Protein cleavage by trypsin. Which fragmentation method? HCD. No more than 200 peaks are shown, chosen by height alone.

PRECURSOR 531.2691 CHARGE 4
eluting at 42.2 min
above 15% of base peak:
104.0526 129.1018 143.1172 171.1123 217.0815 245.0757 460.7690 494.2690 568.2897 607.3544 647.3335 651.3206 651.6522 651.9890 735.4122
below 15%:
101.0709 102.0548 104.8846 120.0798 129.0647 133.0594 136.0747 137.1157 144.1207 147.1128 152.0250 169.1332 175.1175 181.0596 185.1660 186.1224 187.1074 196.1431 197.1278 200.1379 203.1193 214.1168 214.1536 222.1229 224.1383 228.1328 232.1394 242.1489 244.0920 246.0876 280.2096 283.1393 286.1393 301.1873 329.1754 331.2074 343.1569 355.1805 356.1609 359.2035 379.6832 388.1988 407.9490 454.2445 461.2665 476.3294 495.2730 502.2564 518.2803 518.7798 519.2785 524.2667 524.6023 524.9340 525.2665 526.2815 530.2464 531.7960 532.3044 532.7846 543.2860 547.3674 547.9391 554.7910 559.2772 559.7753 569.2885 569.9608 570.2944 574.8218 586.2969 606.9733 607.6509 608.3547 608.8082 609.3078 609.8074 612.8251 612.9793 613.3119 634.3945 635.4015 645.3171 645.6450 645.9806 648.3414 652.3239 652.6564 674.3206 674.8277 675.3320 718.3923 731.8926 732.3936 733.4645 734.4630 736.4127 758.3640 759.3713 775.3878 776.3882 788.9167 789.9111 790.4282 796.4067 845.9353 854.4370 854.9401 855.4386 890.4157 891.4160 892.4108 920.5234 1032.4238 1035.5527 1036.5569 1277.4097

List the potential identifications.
{"AVDEMNGKELN[Deamidated]GKQIYVGR": 0.99}

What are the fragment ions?
143.1172 is a2, 651.3206 is y17^3+, 651.6522 is y17^3+ isotope, 607.3544 is y5, 494.2690 is y4, 245.0757 is internal DE, 735.4122 is y6, 171.1123 is b2, 651.9890 is y17^3+ 2nd isotope, 104.0526 is Imm-M, 217.0815 is internal DE-CO, 460.7690 is y8^2+, 652.3239 is y17^3+ 3rd isotope, 736.4127 is y6 isotope, 461.2665 is y8^2+ isotope, 854.4370 is y15^2+, 788.9167 is y14^2+, 574.8218 is y10^2+, 569.9608 is y15^3+, 144.1207 is a2 isotope, 186.1224 is internal GK, 731.8926 is y13^2+, 101.0709 is Imm-Q, 232.1394 is y2, 518.2803 is y9^2+, 331.2074 is y3, 1035.5527 is y9, 758.3640 is b14^2+, 214.1536 is internal QI-CO, 854.9401 is y15^2+ isotope, 570.2944 is y15^3+ isotope, 1036.5569 is y9 isotope, 495.2730 is y4 isotope, 845.9353 is y15-NH3^2+, 855.4386 is y15^2+ 2nd isotope, 608.3547 is y5 isotope, 732.3936 is y13^2+ isotope, 920.5234 is y8, 136.0747 is Imm-Y, 519.2785 is y9^2+ 2nd isotope, 612.9793 is y16^3+, 718.3923 is y6-NH3, 175.1175 is y1, 518.7798 is y9^2+ isotope, 613.3119 is y16^3+ isotope, 526.2815 is y14^3+, 242.1489 is internal QI, 286.1393 is b3, 102.0548 is Imm-E, 246.0876 is internal MN

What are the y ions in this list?
y1, y2, y3, y4, y5, y6, y8, y9, y10, y13, y14, y15, y16 and y17.

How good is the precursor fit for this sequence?
The error is -2.4 ppm relative to the theoretical m/z of 531.2704.

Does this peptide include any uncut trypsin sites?
The number of missed sites is 2: after K8 and K13.